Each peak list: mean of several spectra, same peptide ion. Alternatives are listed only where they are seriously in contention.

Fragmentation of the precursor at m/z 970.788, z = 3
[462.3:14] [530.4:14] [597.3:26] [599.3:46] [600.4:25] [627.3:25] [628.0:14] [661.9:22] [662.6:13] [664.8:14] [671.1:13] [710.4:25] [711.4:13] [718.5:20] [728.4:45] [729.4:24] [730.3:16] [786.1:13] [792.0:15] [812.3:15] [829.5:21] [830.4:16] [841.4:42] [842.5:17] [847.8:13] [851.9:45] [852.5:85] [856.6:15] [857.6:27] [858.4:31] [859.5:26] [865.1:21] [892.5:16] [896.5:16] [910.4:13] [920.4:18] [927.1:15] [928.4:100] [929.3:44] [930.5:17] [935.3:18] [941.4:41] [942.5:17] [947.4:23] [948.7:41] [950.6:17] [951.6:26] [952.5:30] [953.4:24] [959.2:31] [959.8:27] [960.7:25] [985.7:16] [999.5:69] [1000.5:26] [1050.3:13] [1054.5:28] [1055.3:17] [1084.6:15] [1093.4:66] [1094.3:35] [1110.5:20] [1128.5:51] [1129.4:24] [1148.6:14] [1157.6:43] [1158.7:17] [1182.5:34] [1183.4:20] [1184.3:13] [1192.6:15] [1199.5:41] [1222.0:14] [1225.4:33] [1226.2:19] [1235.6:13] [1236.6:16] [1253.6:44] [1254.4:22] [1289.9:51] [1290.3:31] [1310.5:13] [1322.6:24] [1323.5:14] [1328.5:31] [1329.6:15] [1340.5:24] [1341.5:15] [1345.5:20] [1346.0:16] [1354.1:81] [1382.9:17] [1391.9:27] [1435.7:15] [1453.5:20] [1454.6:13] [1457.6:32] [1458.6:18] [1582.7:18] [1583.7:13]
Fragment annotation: {"462.3": "y(4)", "599.3": "y(5)", "728.4": "y(6)", "841.4": "y(7)", "928.4": "y(8)", "999.5": "y(9)", "1128.5": "y(10)", "1199.5": "y(11)", "1328.5": "y(12)", "664.8": "y(12)++", "1457.6": "y(13)", "786.1": "y(14)++", "829.5": "y(15)++", "865.1": "y(16)++", "985.7": "y(18)++", "1050.3": "y(19)++", "1093.4": "y(20)++", "1157.6": "y(21)++", "1222.0": "y(22)++", "597.3": "b(5)", "812.3": "b(7)", "941.4": "b(8)", "1054.5": "b(9)", "1182.5": "b(10)", "1253.6": "b(11)", "627.3": "b(11)++", "1582.7": "b(14)", "792.0": "b(14)++", "1225.4": "b(22)++", "1289.9": "b(23)++", "1354.1": "b(24)++", "1382.9": "b(25)++", "910.4": "y(8)-H2O", "1110.5": "y(10)-H2O", "1235.6": "b(11)-H2O", "1236.6": "b(11)-NH3", "1322.6": "b(12)-H2O", "1435.7": "b(13)-H2O", "718.5": "b(13)-H2O++", "842.5": "y(7) iso1", "929.3": "y(8) iso1", "942.5": "b(8) iso1", "1000.5": "y(9) iso1", "1055.3": "b(9) iso1", "1129.4": "y(10) iso1", "1183.4": "b(10) iso1", "1254.4": "b(11) iso1", "1323.5": "b(12)-H2O iso1", "1329.6": "y(12) iso1", "1458.6": "y(13) iso1", "1583.7": "b(14) iso1"}
Suggested sequence: Q[-17.0265]IDQEKSELQASLEEAEASLEHEEGK
Confidence: firm
Modifications: cyclisation to pyroglutamate on Q1; Molecular formula: C121H192N32O51; Calculated monoisotopic mass: 2909.3414 Da; Share of listed intensity explained: 58%; Taxon: Rattus norvegicus

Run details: Biological source: Rattus norvegicus. For these spectra the fragmentation method was CID. Fragments were measured at unit resolution, so match them within 0.5 m/z.